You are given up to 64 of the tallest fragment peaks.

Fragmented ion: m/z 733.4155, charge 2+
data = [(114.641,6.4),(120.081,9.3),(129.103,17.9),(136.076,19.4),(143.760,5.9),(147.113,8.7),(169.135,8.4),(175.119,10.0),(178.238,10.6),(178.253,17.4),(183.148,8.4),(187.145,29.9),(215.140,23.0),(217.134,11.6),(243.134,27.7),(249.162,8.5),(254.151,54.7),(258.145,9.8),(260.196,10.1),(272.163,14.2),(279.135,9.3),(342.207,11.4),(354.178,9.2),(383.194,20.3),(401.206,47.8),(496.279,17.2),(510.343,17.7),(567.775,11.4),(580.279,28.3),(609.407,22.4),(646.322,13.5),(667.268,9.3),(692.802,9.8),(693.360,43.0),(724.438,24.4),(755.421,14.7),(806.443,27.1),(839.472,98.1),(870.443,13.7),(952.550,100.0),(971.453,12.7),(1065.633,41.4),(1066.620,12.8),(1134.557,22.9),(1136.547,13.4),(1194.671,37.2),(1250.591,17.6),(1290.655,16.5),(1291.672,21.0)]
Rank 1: GTIEILN(deam)DVHLIK 0.99
Elemental formula: C66H112N16O21 | Backbone bonds with an ion: 9 of 12 | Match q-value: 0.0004
Marked peaks: 129.103 is y1-H2O+ | 147.113 is y1+ | 187.145 is internal TI-CO | 215.140 is internal TI | 243.134 is internal IE | 254.151 is b3-H2O+ | 260.196 is y2+ | 272.163 is b3+ | 383.194 is b4-H2O+ | 401.206 is b4+ | 496.279 is b5-H2O+ | 510.343 is y4+ | 609.407 is y5+ | 724.438 is y6+ | 839.472 is y7+ | 952.550 is y8+ | 1065.633 is y9+ | 1194.671 is y10+

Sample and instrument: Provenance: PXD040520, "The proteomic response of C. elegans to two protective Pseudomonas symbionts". The sample was taken from Caenorhabditis elegans. Proteins were subjected to digestion with trypsin. Measured on Orbitrap Fusion Lumos (HCD).